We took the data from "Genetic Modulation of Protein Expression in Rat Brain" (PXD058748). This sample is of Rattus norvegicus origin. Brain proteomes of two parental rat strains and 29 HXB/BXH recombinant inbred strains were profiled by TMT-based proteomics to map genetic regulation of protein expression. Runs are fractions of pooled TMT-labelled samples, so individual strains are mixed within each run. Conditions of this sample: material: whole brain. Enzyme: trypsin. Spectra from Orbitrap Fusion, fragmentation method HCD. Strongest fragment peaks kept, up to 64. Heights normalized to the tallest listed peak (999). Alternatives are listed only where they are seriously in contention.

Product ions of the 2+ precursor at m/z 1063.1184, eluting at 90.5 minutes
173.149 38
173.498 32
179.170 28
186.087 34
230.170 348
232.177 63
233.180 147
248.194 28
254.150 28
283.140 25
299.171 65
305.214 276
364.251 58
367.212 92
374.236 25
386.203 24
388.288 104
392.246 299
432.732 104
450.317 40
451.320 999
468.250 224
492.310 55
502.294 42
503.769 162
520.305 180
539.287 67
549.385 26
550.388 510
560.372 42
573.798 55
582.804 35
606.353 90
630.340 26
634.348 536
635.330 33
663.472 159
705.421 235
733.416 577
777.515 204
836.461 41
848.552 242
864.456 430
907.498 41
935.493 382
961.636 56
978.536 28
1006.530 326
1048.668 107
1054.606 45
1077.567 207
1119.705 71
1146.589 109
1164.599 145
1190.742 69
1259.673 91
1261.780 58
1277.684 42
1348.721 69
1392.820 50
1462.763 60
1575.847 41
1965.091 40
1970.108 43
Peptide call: [TMTpro]-SQNVMAAASIANIVK[TMTpro]
Match confidence: firm
PTMs: a TMTpro tag on the N-terminus and a TMTpro tag on K15
Formula: C80[13C]14H163N21[15N]4O27S
Calculated monoisotopic mass: 2124.2222 Da
Share of listed intensity explained: 79%
Backbone bonds with an ion: 14 of 14
Measured neutral mass: 2124.222 Da
Stretches of unproven order: none
What each peak is:
186.087: int(AN)
299.171: int(IAN)
305.214: intact tag
364.251: a1+
386.203: int(SIAN)
392.246: b1+
451.320: y1+
492.310: a2+
502.294: b2-H2O+
520.305: b2+
550.388: y2+
606.353: a3+
634.348: b3+
663.472: y3+
705.421: a4+
733.416: b4+
777.515: y4+
836.461: a5+
848.552: y5+
864.456: b5+
907.498: a6+
935.493: b6+
961.636: y6+
978.536: a7+
1006.530: b7+
1048.668: y7+
1054.606: prec-NH3++
1077.567: b8+
1119.705: y8+
1146.589: b9-H2O+
1164.599: b9+
1190.742: y9+
1259.673: b10-H2O+
1261.780: y10+
1277.684: b10+
1348.721: b11+
1392.820: y11+
1462.763: b12+
1575.847: b13+